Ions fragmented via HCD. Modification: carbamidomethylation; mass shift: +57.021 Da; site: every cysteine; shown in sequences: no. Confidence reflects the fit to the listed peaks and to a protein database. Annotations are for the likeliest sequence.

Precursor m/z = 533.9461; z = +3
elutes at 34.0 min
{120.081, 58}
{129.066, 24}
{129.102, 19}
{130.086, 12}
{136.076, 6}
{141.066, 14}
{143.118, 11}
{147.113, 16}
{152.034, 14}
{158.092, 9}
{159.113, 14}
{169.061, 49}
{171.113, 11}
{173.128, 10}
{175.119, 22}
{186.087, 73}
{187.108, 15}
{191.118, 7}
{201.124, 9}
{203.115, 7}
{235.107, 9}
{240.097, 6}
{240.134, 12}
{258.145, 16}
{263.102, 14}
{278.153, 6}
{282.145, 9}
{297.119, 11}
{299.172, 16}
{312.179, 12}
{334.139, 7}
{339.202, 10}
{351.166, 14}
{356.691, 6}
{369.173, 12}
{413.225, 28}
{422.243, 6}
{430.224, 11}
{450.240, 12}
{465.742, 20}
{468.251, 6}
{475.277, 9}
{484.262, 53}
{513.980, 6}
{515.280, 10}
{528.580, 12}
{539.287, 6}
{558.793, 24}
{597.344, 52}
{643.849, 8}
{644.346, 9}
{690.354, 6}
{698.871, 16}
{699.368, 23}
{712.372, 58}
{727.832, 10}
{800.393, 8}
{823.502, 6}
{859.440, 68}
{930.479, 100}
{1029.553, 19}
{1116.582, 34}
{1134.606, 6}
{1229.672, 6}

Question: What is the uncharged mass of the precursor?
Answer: By the relation M = (m/z − 1.00728) × 3, M is 1598.816 Da.

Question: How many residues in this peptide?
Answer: A total of 15 residues.

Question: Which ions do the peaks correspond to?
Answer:
175.119: y1 +R
312.179: y2 +H
413.225: y3 +T
484.262: y4 +A
597.344: y5 +L
299.172: y5^2
712.372: y6 +D
356.691: y6^2
859.440: y7 +F
430.224: y7^2
930.479: y8 +A
465.742: y8^2
1029.553: y9 +V
515.280: y9^2
558.793: y10^2 +S
1229.672: y11 +L
643.849: y12^2 +G
186.087: b2 +GQ
1116.582: b11
698.871: y13-18^2
699.368: y13-17^2
169.061: b2-17
297.119: b3-17
158.092: a2
143.118: internal GL-28
159.113: internal SV-28
171.113: internal GL
173.128: internal LS-28
187.108: internal SV
201.124: internal LS
235.107: internal FD-28
240.134: internal GLS-18
258.145: internal GLS
263.102: internal FD
334.139: internal AFD
120.081: imm F
644.346: y12^2+i

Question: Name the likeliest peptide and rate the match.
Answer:
1. GQQGLSVAFDLATHR	confident

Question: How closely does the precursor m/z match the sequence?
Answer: The deviation from the calculated m/z of 533.9461 is 0.0 ppm.

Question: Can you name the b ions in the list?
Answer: b2 and b11.

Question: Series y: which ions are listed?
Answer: y1, y2, y3, y4, y5, y6, y7, y8, y9, y10, y11 and y12.